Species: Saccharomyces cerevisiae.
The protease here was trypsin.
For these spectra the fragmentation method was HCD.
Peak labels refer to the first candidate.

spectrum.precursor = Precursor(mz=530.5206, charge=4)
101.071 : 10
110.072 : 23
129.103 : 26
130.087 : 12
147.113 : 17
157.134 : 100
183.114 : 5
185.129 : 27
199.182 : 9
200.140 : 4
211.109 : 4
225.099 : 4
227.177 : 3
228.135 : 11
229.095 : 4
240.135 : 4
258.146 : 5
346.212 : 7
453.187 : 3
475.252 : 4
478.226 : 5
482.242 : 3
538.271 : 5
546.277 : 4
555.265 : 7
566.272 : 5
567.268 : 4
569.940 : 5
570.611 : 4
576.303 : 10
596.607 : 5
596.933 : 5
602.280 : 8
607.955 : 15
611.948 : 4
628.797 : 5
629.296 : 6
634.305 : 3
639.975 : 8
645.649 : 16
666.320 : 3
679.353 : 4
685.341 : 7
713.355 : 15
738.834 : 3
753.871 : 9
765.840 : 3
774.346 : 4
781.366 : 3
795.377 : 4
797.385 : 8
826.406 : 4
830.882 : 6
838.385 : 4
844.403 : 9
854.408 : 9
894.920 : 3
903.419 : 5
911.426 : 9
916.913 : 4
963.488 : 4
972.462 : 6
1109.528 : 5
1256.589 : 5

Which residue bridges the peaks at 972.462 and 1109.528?
Between the peaks lies a gap of 137.066, matching histidine (H), for which the residue mass is 137.059.

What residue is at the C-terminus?
That is lysine (K).

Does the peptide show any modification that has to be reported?
No, none to report.

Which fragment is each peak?
147.113 y1+ +K
346.212 y3+ +AQ
475.252 y4+ +E
576.303 y5+ +T
713.355 y6+ +H
844.403 y7+ +M
972.462 y8+ +Q
1109.528 y9+ +H
555.265 y9++
1256.589 y10+ +F
628.797 y10++
685.341 y11++ +L
753.871 y12++ +H
797.385 y13++ +S
854.408 y14++ +N
569.940 y14+++
911.426 y15++ +N
607.955 y15+++
645.649 y16+++ +L
185.129 b2+ +AL
129.103 y1-H2O+
130.087 y1-NH3+
258.146 y2-NH3+
478.226 y8-NH3++
157.134 a2+
199.182 internal-LL-CO
200.140 internal-LN-CO
225.099 internal-SH
227.177 internal-LL
228.135 internal-LN
229.095 internal-NN
453.187 internal-NNSH
101.071 Imm-Q
110.072 Imm-H
629.296 y10++ isotope

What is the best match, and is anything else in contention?
ALLNNSHLFHQMHTEAQK, probability 99%